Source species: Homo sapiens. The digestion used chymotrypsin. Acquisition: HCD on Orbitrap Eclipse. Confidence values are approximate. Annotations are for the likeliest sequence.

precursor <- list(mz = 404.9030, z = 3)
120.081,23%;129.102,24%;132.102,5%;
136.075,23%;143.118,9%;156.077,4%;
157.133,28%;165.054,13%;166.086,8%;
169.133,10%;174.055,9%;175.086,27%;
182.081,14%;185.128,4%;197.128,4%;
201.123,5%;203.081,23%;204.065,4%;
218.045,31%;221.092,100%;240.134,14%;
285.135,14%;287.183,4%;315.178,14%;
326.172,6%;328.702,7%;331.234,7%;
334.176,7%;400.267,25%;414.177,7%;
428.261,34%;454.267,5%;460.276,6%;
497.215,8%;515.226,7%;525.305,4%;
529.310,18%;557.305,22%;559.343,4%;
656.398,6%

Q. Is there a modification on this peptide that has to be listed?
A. No, there is none to report.

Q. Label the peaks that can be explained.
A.
y1 132.102
y3 331.234
y4 460.276
y5 559.343
y6 656.398
y6++ 328.702
b3 315.178
b4 428.261
b5 557.305
y2-H2O 185.128
a3 287.183
a4 400.267
a5 529.310

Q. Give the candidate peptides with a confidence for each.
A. RGTLEPVEKAL
Match probability: 0.99
Also possible: -

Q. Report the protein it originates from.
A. Heat shock-related 70 kDa protein 2 (HSPA2, P54652), residues 314 to 324; the same sequence is also encoded elsewhere (other genes: 1).